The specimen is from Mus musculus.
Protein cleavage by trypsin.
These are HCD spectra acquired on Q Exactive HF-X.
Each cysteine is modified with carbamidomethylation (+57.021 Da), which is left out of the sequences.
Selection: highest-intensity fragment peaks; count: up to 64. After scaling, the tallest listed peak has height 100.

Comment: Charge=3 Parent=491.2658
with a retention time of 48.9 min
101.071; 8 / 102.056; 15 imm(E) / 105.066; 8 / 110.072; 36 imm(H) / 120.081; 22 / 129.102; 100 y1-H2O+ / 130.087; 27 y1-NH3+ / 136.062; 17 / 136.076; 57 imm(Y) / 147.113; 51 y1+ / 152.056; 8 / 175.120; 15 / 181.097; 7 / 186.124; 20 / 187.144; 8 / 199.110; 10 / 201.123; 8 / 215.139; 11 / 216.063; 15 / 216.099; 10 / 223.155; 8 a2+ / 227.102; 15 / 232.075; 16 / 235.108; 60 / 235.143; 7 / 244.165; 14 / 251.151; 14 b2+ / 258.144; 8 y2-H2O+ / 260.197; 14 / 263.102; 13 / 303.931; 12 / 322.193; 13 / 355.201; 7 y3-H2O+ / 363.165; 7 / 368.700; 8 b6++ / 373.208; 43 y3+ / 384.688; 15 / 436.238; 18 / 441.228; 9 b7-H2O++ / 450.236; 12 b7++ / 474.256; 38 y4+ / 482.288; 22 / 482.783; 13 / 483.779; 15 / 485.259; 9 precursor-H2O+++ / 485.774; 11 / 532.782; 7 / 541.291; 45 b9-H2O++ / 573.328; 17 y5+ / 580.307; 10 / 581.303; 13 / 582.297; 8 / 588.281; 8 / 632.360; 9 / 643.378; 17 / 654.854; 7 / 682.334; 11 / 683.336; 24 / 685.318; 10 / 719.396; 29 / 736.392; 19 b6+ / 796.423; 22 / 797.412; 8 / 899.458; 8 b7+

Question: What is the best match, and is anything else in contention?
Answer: HLKVEEYVTPEK
Match confidence: 0.99
Next best: -